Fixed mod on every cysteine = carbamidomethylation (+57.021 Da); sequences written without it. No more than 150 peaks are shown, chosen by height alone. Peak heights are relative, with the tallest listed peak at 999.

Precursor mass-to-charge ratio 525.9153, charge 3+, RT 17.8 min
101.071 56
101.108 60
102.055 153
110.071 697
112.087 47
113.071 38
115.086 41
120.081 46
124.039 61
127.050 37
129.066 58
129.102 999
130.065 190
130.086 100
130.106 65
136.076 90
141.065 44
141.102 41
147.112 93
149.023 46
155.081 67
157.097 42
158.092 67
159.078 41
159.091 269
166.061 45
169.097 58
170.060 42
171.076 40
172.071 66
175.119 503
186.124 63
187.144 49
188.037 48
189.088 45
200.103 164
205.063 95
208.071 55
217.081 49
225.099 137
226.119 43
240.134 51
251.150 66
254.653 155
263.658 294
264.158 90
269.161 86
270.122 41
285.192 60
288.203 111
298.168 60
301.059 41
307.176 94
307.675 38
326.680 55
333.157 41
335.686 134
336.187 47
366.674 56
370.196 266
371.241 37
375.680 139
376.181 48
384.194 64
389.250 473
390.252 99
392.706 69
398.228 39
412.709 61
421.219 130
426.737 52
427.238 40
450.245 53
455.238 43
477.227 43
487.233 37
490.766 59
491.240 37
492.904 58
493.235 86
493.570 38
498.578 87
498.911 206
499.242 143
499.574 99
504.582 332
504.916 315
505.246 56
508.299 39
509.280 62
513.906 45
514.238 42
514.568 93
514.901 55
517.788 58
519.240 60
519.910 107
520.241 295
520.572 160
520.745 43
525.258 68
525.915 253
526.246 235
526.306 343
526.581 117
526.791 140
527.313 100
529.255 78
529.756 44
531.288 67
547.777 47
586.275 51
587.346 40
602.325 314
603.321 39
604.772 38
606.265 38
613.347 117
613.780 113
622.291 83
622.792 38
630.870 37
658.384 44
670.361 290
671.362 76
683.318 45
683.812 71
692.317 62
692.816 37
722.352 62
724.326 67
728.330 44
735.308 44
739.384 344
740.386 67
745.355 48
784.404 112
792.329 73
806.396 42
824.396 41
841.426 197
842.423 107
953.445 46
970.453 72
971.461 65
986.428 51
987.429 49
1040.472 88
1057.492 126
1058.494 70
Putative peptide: KGM[+15.9949]WSEGNGSHTIR
Probability correct: 99%
PTMs: oxidation on M3; Formula: C65H102N22O22S; Backbone bonds with an ion: 13 of 13; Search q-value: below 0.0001; Protein match: Staphylococcal nuclease domain-containing protein 1 (SND1, Q7KZF4)
Peaks accounted for: 101.11 [a1] | 102.06 [imm. E] | 110.07 [imm. H] | 112.09 [imm. R-NH3] | 158.09 [y1-NH3] | 159.09 [imm. W] | 169.10 [b2-NH3] | 172.07 [int GN] | 175.12 [y1] | 186.12 [b2] | 189.09 [int SE-CO] | 205.06 [int GM[+15.9949]] | 217.08 [int SE] | 225.10 [int SH] | 254.65 [y4-H2O²⁺] | 263.66 [y4²⁺] | 264.16 [y4²⁺ isotope] | 269.16 [b3-CH4SO] | 288.20 [y2] | 298.17 [y5-H2O²⁺] | 307.18 [y5²⁺] | 307.68 [y5²⁺ isotope] | 326.68 [y6-H2O²⁺] | 333.16 [b3] | 335.69 [y6²⁺] | 336.19 [y6²⁺ isotope] | 371.24 [y3-H2O] | 384.19 [y7-NH3²⁺] | 389.25 [y3] | 390.25 [y3 isotope] | 392.71 [y7²⁺] | 412.71 [y8-NH3²⁺] | 421.22 [y8²⁺] | 455.24 [b4-CH4SO] | 477.23 [y9-NH3²⁺] | 491.24 [a4] | 504.58 [p-CH4SO³⁺] | 504.92 [p-CH4SO³⁺ isotope] | 505.25 [p-CH4SO³⁺ 2nd isotope] | 508.30 [y4-H2O] | 509.28 [y4-NH3] | 519.24 [b4] | 519.91 [p-H2O³⁺] | 520.24 [p-NH3³⁺] | 520.57 [p-NH3³⁺ isotope] | 525.92 [p³⁺] | 526.25 [p³⁺ isotope] | 526.58 [p³⁺ 2nd isotope] | 529.26 [y10²⁺] | 529.76 [y10²⁺ isotope] | 606.27 [b5] | 613.35 [y5] | 613.78 [y11-NH3²⁺] | 622.29 [y11²⁺] | 622.79 [y11²⁺ isotope] | 670.36 [y6] | 671.36 [y6 isotope] | 692.32 [b13-H2O²⁺] | 692.82 [b13-H2O²⁺ isotope] | 724.33 [y13²⁺] | 728.33 [b7-CH4SO] | 735.31 [b6] | 784.40 [y7] | 792.33 [b7] | 824.40 [y8-NH3] | 841.43 [y8] | 842.42 [y8 isotope] | 953.45 [y9-NH3] | 970.45 [y9] | 971.46 [y9 isotope] | 986.43 [b10-CH4SO] | 987.43 [b10-CH4SO isotope] | 1040.47 [y10-NH3] | 1057.49 [y10] | 1058.49 [y10 isotope]

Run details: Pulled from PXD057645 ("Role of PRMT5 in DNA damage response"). Sample source (organism): Homo sapiens. Conditions of this sample: treatment: untreated. The digest was prepared with trypsin. Tandem mass spectra were obtained on Orbitrap Exploris 240 by means of HCD fragmentation.